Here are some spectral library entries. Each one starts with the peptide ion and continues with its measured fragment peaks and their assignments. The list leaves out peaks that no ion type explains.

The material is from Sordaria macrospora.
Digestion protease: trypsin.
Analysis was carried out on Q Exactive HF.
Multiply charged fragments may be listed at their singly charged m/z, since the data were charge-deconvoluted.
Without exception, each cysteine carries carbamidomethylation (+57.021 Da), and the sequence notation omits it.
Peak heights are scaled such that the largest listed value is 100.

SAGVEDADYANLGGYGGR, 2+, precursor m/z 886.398
Mz 129.102 Int 25.1 (int(GV-CO))
Mz 131.082 Int 9.6 (a_2)
Mz 136.076 Int 3.6 (immonium Y)
Mz 157.097 Int 9.5 (int(GV))
Mz 159.077 Int 19.5 (b_2)
Mz 175.119 Int 5.4 (y_1)
Mz 216.098 Int 56.3 (b_3)
Mz 228.134 Int 3.6 (int(NL))
Mz 229.118 Int 3.8 (int(VE))
Mz 232.140 Int 4.2 (y_2)
Mz 245.077 Int 4.5 (int(ED))
Mz 286.139 Int 4.2 (int(GVE))
Mz 287.171 Int 41.0 (a_4)
Mz 289.162 Int 17.4 (y_3)
Mz 297.156 Int 4.3 (b_4-H2O)
Mz 315.167 Int 16.5 (b_4)
Mz 344.147 Int 3.5 (int(VED))
Mz 357.180 Int 1.7 (int(AGVE))
Mz 401.166 Int 5.8 (int(GVED))
Mz 416.213 Int 3.8 (a_5)
Mz 426.197 Int 7.3 (b_5-H2O)
Mz 431.142 Int 4.7 (int(EDAD))
Mz 444.210 Int 7.5 (b_5)
Mz 452.226 Int 6.4 (y_4)
Mz 509.245 Int 16.9 (y_5)
Mz 541.227 Int 8.6 (b_6-H2O)
Mz 559.234 Int 4.7 (b_6)
Mz 566.269 Int 63.6 (y_6)
Mz 612.263 Int 5.4 (b_7-H2O)
Mz 630.276 Int 3.2 (b_7)
Mz 679.352 Int 26.0 (y_7)
Mz 727.284 Int 3.9 (b_8-H2O)
Mz 745.296 Int 6.7 (b_8)
Mz 793.396 Int 43.5 (y_8)
Mz 847.411 Int 3.4 (y_9-NH3)
Mz 864.433 Int 64.6 (y_9)
Mz 877.388 Int 1.7 (precursor-H2O 2+)
Mz 908.365 Int 3.2 (b_9)
Mz 1010.470 Int 3.3 (y_10-NH3)
Mz 1027.498 Int 70.4 (y_10)
Mz 1125.489 Int 3.0 (y_11-NH3)
Mz 1142.522 Int 66.6 (y_11)
Mz 1213.561 Int 51.9 (y_12)
Mz 1328.586 Int 76.5 (y_13)
Mz 1439.614 Int 9.8 (y_14-H2O)
Mz 1457.628 Int 100.0 (y_14)
Certainty: near certain, 99%

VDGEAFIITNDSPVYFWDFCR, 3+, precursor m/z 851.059
Mz 175.119 Int 6.1 (y_1)
Mz 187.108 Int 2.6 (a_2)
Mz 197.129 Int 15.7 (int(PV))
Mz 215.104 Int 4.3 (b_2)
Mz 216.098 Int 2.5 (int(TN))
Mz 219.113 Int 2.5 (int(AF))
Mz 230.079 Int 2.5 (int(ND))
Mz 258.108 Int 6.1 (int(GEA))
Mz 261.160 Int 4.9 (int(FI))
Mz 302.099 Int 6.4 (int(DGE))
Mz 331.124 Int 8.3 (int(TND))
Mz 332.197 Int 6.4 (int(AFI))
Mz 335.150 Int 5.6 (y_2)
Mz 360.191 Int 5.8 (int(PVY))
Mz 373.133 Int 11.7 (int(DGEA))
Mz 401.170 Int 2.5 (b_4)
Mz 418.156 Int 2.6 (int(TNDS))
Mz 444.210 Int 7.3 (int(ITND))
Mz 482.218 Int 37.1 (y_3)
Mz 597.244 Int 38.3 (y_4)
Mz 601.257 Int 4.9 (b_6-H2O)
Mz 619.272 Int 14.5 (b_6)
Mz 645.299 Int 7.4 (y_9 2+)
Mz 704.360 Int 4.9 (a_7)
Mz 732.357 Int 26.3 (b_7)
Mz 783.324 Int 89.7 (y_5)
Mz 930.394 Int 82.4 (y_6)
Mz 1060.526 Int 3.0 (b_10)
Mz 1093.456 Int 100.0 (y_7)
Mz 1192.522 Int 22.6 (y_8)
Mz 1244.566 Int 11.0 (b_12-H2O)
Mz 1262.578 Int 9.8 (b_12)
Mz 1289.575 Int 73.9 (y_9)
Mz 1376.614 Int 3.0 (y_10)
Mz 1491.638 Int 3.0 (y_11)
Certainty: near certain, 99%

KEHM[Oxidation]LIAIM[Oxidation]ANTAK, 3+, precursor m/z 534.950
Mz 129.102 Int 47.9 (y_1-H2O)
Mz 130.087 Int 14.9 (y_1-NH3)
Mz 147.113 Int 26.0 (y_1)
Mz 218.150 Int 8.1 (y_2)
Mz 319.198 Int 9.2 (y_3)
Mz 328.167 Int 36.7 (b_5 2+)
Mz 395.202 Int 8.9 (b_3)
Mz 433.240 Int 18.8 (y_4)
Mz 504.278 Int 55.7 (y_5)
Mz 525.214 Int 6.4 (b_4-NH3)
Mz 542.239 Int 51.6 (b_4)
Mz 587.315 Int 62.6 (y_6-CH4SO)
Mz 591.324 Int 20.9 (b_5-CH4SO)
Mz 627.329 Int 78.3 (a_5)
Mz 651.313 Int 78.7 (y_6)
Mz 655.323 Int 60.0 (b_5)
Mz 700.396 Int 34.3 (y_7-CH4SO)
Mz 704.409 Int 6.4 (b_6-CH4SO)
Mz 740.412 Int 100.0 (a_6)
Mz 764.393 Int 38.0 (y_7)
Mz 768.405 Int 32.9 (b_6)
Mz 771.435 Int 59.3 (y_8-CH4SO)
Mz 775.449 Int 10.9 (b_7-CH4SO)
Mz 835.433 Int 73.2 (y_8)
Mz 839.445 Int 83.5 (b_7)
Certainty: near certain, 99%

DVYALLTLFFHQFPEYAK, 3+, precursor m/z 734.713
Mz 187.108 Int 100.0 (a_2)
Mz 215.103 Int 32.9 (b_2)
Mz 218.150 Int 15.2 (y_2)
Mz 348.192 Int 14.5 (int(YAL))
Mz 373.187 Int 15.2 (int(QFP))
Mz 378.166 Int 36.0 (b_3)
Mz 381.212 Int 14.2 (y_3)
Mz 449.201 Int 21.9 (b_4)
Mz 607.310 Int 49.1 (y_5)
Mz 754.377 Int 37.3 (y_6)
Mz 865.411 Int 20.6 (y_7-NH3)
Mz 882.438 Int 22.7 (y_7)
Mz 1019.494 Int 17.5 (y_8)
Mz 1166.572 Int 28.0 (y_9)
Mz 1313.621 Int 65.3 (y_10)
Mz 1426.719 Int 13.7 (y_11)
Mz 1527.767 Int 45.9 (y_12)
Mz 1640.840 Int 46.8 (y_13)
Mz 1753.945 Int 36.8 (y_14)
Mz 1824.974 Int 33.3 (y_15)
Certainty: near certain, 99%

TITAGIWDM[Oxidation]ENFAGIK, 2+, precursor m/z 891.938
Mz 129.102 Int 13.9 (y_1-H2O)
Mz 147.113 Int 15.4 (y_1)
Mz 155.082 Int 5.6 (int(TA-H2O))
Mz 159.091 Int 26.6 (immonium W)
Mz 173.092 Int 17.7 (int(TA))
Mz 187.145 Int 100.0 (a_2)
Mz 215.140 Int 47.7 (b_2)
Mz 230.114 Int 39.3 (int(TAG))
Mz 298.175 Int 31.4 (b_3-H2O)
Mz 316.187 Int 18.9 (b_3)
Mz 317.219 Int 18.8 (y_3)
Mz 343.199 Int 12.3 (int(ITAG))
Mz 369.212 Int 12.3 (b_4-H2O)
Mz 388.255 Int 17.7 (y_4)
Mz 426.237 Int 44.8 (b_5-H2O)
Mz 444.245 Int 17.7 (b_5)
Mz 539.321 Int 6.1 (b_6-H2O)
Mz 613.779 Int 6.2 (y_10 2+)
Mz 649.367 Int 14.5 (y_6)
Mz 778.407 Int 13.6 (y_7)
Mz 925.441 Int 19.9 (y_8)
Mz 976.474 Int 29.9 (y_9-CH4SO)
Mz 1040.471 Int 50.2 (y_9)
Mz 1162.553 Int 80.9 (y_10-CH4SO)
Mz 1226.552 Int 75.1 (y_10)
Mz 1332.666 Int 21.0 (y_12-CH4SO)
Mz 1339.623 Int 6.1 (y_11)
Mz 1396.639 Int 31.1 (y_12)
Mz 1504.747 Int 10.1 (y_14-CH4SO)
Mz 1568.723 Int 27.4 (y_14)
Certainty: near certain, 99%

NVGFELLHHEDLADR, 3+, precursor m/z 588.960
Mz 157.133 Int 9.0 (int(LA-CO))
Mz 175.119 Int 25.3 (y_1)
Mz 177.102 Int 8.3 (int(GF-CO))
Mz 185.128 Int 4.9 (int(LA))
Mz 186.124 Int 59.4 (a_2)
Mz 205.097 Int 9.5 (int(GF))
Mz 214.119 Int 14.6 (b_2)
Mz 229.118 Int 4.1 (int(DL))
Mz 277.119 Int 4.1 (int(FE))
Mz 334.139 Int 16.4 (int(GFE))
Mz 361.184 Int 3.8 (y_3)
Mz 447.223 Int 11.0 (int(GFEL))
Mz 474.267 Int 21.8 (y_4)
Mz 718.342 Int 25.4 (y_6)
Mz 855.393 Int 53.6 (y_7)
Mz 992.456 Int 68.8 (y_8)
Mz 1105.540 Int 19.6 (y_9)
Mz 1218.623 Int 11.9 (y_10)
Mz 1329.649 Int 10.5 (y_11-H2O)
Mz 1347.666 Int 14.2 (y_11)
Mz 1494.729 Int 13.1 (y_12)
Mz 1533.735 Int 6.0 (y_13-H2O)
Mz 1551.755 Int 100.0 (y_13)
Certainty: near certain, 99%